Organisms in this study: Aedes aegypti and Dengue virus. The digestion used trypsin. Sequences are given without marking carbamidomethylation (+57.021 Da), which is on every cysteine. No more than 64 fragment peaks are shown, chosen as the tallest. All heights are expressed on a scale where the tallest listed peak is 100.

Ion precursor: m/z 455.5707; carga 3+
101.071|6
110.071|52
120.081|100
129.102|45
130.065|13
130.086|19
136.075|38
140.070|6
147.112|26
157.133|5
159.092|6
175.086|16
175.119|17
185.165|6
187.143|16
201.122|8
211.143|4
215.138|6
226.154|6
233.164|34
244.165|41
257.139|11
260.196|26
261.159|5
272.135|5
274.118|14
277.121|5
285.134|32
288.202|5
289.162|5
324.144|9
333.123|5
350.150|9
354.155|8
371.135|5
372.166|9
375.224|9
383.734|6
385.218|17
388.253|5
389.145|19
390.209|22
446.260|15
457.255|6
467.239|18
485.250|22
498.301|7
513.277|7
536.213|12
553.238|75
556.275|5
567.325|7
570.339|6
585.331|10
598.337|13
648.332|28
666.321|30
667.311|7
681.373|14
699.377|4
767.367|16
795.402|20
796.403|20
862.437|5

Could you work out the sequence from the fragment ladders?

In neutral form, the 3+ precursor at m/z 455.5707 has a mass of 1363.690 Da.

The y-ion series, read from the C-terminus, with a start of 19.018 (water plus a proton):
y1 175.119: +156.101 = R
y2 289.162: +114.043 = N
y3 390.209: +101.047 = T
y4 553.238: +163.029 = M(+31.99)
y5 666.321: +113.083 = L/I
y6 767.367: +101.046 = T
From the last y ion to the whole peptide (MH+): 597.33 = an open gap

b fragments, read from the N-terminus, starting with one proton (1.007):
b2 285.134: +284.127 = a gap that fits F + H (order open)
b3 372.166: +87.032 = S
b4 485.250: +113.084 = L/I
b5 598.337: +113.087 = L/I
b6 699.377: +101.040 = T

Sequence with mass gaps: <gap 284.127>SLLTLM[Dioxidation]TNR. Read L as L or I.

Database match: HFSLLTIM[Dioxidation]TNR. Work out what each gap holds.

Gap 284.127 -> HF (284.127)
Its calculated mass is 1363.692 Da, and the precursor gives 1363.690.

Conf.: 0.90
Labelled peaks: imm F at 120.081; y4 at 553.238; imm H at 110.071; b2 at 285.134; y5 at 666.321; b4 at 485.250; y3 at 390.209; b4-H2O at 467.239; y1 at 175.119; y6 at 767.367; int LT-CO at 187.143; b6-H2O at 681.373; b5 at 598.337; y4-NH3 at 536.213; a2 at 257.139; b3 at 372.166; int SL at 201.122; b3-H2O at 354.155; a5 at 570.339; a4 at 457.255; int LT at 215.138; y2-NH3 at 272.135; y2 at 289.162; y4²⁺ at 277.121; y7-H2O at 862.437; b6 at 699.377